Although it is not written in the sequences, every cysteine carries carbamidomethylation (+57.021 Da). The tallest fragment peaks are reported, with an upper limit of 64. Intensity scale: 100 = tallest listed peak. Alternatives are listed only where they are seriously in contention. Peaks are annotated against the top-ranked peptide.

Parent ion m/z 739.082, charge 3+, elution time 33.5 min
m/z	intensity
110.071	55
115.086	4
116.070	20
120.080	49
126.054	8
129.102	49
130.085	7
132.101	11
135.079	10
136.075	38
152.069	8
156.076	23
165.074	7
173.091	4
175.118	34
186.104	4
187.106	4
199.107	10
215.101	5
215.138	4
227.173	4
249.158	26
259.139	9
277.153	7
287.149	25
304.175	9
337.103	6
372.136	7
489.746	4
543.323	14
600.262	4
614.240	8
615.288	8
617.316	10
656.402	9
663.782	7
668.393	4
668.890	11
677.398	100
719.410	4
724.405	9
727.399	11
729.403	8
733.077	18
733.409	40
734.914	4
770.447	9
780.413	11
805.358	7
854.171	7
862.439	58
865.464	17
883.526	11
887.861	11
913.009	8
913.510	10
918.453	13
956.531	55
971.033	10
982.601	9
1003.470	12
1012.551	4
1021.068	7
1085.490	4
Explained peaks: [(175.12, "y1 +R"), (543.32, "y5"), (656.40, "y6 +L"), (770.45, "y7 +N"), (883.53, "y8 +L"), (982.60, "y9 +V"), (677.40, "y12++ +QSR"), (734.91, "y13++ +D"), (913.01, "y17++"), (956.53, "y18++ +S"), (304.18, "b2 +FR"), (862.44, "b8"), (617.32, "b11++ +QSR"), (780.41, "b14++ +VLN"), (865.46, "b16++ +LG"), (1021.07, "b19++ +PIT"), (259.14, "y2-NH3"), (668.39, "y12-H2O++"), (668.89, "y12-NH3++"), (287.15, "b2-NH3"), (729.40, "b7-H2O"), (1012.55, "b19-NH3++"), (733.08, "parent-H2O+++"), (733.41, "parent-NH3+++"), (187.11, "internal SV"), (215.14, "internal IT"), (120.08, "F immonium"), (913.51, "y17++ isotope")]
Peptide: FRSGSVIDQSRVLNLGPITR
Certainty: 99%
Elemental formula: C96H163N31O29 | Calculated monoisotopic mass: 2214.2233 Da | Matched intensity: 56% | Order not fixed by the main ion series: F1-R2, G4-I7, Q9-R11, P17-T19

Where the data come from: Organism of origin: Homo sapiens. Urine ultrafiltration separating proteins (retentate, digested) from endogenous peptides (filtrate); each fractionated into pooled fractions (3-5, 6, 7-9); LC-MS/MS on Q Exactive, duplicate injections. Sample details: material: urine; clinical group: healthy; extract: endogenous peptide fraction (ultrafiltrate); fraction: fraction 7-9; method: LC-MS/MS, Q Exactive. Fragmented using HCD.